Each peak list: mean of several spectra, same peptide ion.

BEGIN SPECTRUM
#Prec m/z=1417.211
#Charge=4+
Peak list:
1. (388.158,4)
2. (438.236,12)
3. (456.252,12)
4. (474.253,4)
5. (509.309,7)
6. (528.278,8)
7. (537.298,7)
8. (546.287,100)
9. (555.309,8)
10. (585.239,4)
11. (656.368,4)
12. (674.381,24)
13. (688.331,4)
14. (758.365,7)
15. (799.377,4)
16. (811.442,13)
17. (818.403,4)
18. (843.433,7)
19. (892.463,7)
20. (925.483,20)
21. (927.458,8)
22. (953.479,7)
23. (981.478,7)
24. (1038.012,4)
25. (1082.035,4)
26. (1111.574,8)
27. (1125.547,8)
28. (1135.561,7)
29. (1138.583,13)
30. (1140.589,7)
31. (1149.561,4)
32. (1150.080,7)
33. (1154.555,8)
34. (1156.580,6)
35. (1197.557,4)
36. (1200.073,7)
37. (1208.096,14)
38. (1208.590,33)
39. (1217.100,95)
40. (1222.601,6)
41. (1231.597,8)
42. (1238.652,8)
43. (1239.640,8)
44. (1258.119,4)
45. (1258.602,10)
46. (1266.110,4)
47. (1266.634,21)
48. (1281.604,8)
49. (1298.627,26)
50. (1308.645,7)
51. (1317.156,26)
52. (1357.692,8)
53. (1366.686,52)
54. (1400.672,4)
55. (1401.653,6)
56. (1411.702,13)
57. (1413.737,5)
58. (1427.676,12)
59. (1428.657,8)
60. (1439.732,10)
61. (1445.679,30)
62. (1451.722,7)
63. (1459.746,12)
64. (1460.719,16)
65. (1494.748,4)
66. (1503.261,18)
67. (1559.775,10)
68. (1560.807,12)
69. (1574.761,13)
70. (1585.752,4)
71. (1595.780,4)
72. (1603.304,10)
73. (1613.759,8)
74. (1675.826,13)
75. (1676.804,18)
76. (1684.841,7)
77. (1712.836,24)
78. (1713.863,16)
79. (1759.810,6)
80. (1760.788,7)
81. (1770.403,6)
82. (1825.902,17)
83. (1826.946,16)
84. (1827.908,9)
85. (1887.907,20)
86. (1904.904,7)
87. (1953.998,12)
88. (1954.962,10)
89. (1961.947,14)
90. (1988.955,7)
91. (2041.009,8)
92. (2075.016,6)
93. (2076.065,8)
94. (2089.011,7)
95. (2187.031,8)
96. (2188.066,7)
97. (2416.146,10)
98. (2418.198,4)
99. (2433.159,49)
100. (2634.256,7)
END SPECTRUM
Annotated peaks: 546.287 is y5; 1217.100 is y22²⁺; 1366.686 is y25²⁺; 2433.159 is y22; 1208.590 is y22-NH3²⁺; 1445.679 is b14; 1298.627 is b13; 1317.156 is y24²⁺; 674.381 is y6; 1712.836 is b17; 1266.634 is y23²⁺; 1887.907 is y16-NH3; 925.483 is y8; 1503.261 is y28²⁺; 1676.804 is y14 iso1; 1825.902 is b18; 1713.863 is b17 iso1; 1208.096 is y22-H2O²⁺; 1961.947 is y17; 811.442 is y7; 1675.826 is y14; 1574.761 is y13; 1411.702 is y12; 1138.583 is y10; 1953.998 is b19; 1427.676 is b14-H2O; 1459.746 is y27²⁺; 2416.146 is y22-NH3; 1603.304 is y30²⁺; 1258.602 is y23-NH3²⁺ iso1; 1559.775 is y29²⁺; 528.278 is y5-H2O; 1613.759 is b16; 1428.657 is b14-NH3; 1357.692 is y25-H2O²⁺; 2041.009 is b20; 1281.604 is b13-NH3; 1308.645 is y24-NH3²⁺; 1150.080 is b23²⁺ iso1; 1684.841 is y31²⁺; 509.309 is internal-PAVLQ; 981.478 is y17²⁺; 1140.589 is b23-H2O²⁺; 1904.904 is y16; 2075.016 is y18; 1222.601 is b24-NH3²⁺; 1038.012 is y18²⁺; 656.368 is y6-H2O; 388.158 is b3; 1258.119 is y23-NH3²⁺; 1197.557 is b12; 1149.561 is b23²⁺; 1266.110 is b25-NH3²⁺; 585.239 is b6-H2O; 1585.752 is a16; 1494.748 is y28-NH3²⁺; 1595.780 is b16-H2O; 799.377 is b8-H2O
Peptide call: SWNSGALTSGVHTFPAVLQSSGLYSLSSVVTVPSSSLGTQTYIC[Carbamidomethyl]NVNHKPSNTK (prob. 0.99)
Modifications: carbamidomethylation on C44
Calculated monoisotopic mass: 5664.8159 Da
Matched intensity: 74%
Backbone bonds with an ion: 29 of 53
Residues whose order the peaks leave open: S1-N3, S4-H12, P15-A16, S21-L23, S28-V29, P33-S36, T39-Q40, I43-C44, N45-V46, P50-K54

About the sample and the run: Precursor fragmentation: HCD.